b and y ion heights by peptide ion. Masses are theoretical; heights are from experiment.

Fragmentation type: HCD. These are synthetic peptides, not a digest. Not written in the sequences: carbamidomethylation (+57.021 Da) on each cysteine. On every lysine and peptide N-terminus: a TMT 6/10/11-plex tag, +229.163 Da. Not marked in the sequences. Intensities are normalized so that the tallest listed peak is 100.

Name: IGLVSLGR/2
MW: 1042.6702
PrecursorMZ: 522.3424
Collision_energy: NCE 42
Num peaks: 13
175.12 100 y1
232.14 17 y2
343.25 36 b1
345.22 13 y3
400.28 39 b2
432.26 18 y4
513.36 91 b3
531.32 14 y5
612.43 48 b4
644.41 6 y6
699.46 52 b5
701.43 55 y7
812.54 5 b6

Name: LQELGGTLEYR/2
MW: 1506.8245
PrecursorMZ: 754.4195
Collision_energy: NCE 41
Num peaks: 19
175.12 78 y1
338.18 100 y2
343.25 57 b1
467.22 9 y3
471.31 43 b2
580.31 8 y4
600.36 63 b3
681.36 7 y5
713.44 27 b4
738.38 6 y6
770.46 19 b5
795.40 17 y7
827.48 31 b6
908.48 22 y8
928.53 32 b7
1037.53 10 y9
1041.61 8 b8
1165.58 16 y10
1170.66 6 b9

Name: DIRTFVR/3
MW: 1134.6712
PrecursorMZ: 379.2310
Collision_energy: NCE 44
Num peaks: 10
175.12 73 y1
274.19 14 y2
307.69 10 b3^2
339.71 4 y5^2
345.20 100 b1
358.22 4 b4^2
396.25 19 y6^2
421.26 17 y3
458.28 9 b2
522.30 22 y4

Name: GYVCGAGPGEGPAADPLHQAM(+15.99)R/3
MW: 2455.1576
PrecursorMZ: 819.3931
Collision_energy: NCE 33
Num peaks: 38
175.12 10 y1
287.19 3 b1
322.15 4 y2
329.66 23 y5^2
386.20 3 y6^2
393.19 13 y3
434.73 54 y7^2
450.26 14 b2
492.24 9 y8^2
521.25 18 y4
527.76 8 y9^2
549.32 25 b3
563.28 2 y10^2
611.80 25 y11^2
640.31 30 y12^2
658.31 17 y5
704.84 3 y13^2
709.35 19 b4
766.38 34 b5
771.39 3 y6
781.87 13 y15^2
837.41 75 b6
868.45 54 y7
894.43 100 b7
968.46 2 b18^2
983.47 14 y8
1032.49 2 b19^2
1048.51 11 b9
1054.51 8 y9
1068.01 1 b20^2
1125.55 4 y10
1141.53 2 b21^2
1177.55 27 b10
1222.60 9 y11
1234.57 21 b11
1279.62 8 y12
1402.66 3 b13
1588.73 7 b15

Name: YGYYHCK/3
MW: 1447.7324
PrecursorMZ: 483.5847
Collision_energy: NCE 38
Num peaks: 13
337.19 28 y3^2
376.28 56 y1
393.23 6 b1
418.72 3 y4^2
450.26 28 b2
457.22 4 b5^2
528.76 3 y6^2
536.31 100 y2
613.32 69 b3
673.37 16 y3
776.38 39 b4
836.43 3 y4
913.44 3 b5

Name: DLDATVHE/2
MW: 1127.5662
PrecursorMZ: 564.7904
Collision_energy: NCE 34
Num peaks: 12
148.06 1 y1
285.12 100 y2
345.20 10 b1
384.19 7 y3
458.28 5 b2
485.24 1 y4
491.26 13 b7^2
556.27 6 y5
573.31 34 b3
644.35 27 b4
745.39 82 b5
844.46 53 b6

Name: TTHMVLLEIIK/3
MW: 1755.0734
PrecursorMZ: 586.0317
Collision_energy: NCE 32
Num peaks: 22
285.17 30 b3^2
301.73 1 y3^2
350.69 70 b4^2
376.28 46 y1
400.22 100 b5^2
432.27 3 b2
456.76 72 b6^2
489.36 63 y2
513.30 15 b7^2
569.32 31 b3
577.83 31 b8^2
602.44 39 y3
634.37 2 b9^2
700.36 14 b4
731.49 45 y4
799.43 14 b5
844.57 27 y5
912.52 7 b6
957.65 12 y6
1025.60 2 b7
1056.72 2 y7
1154.64 2 b8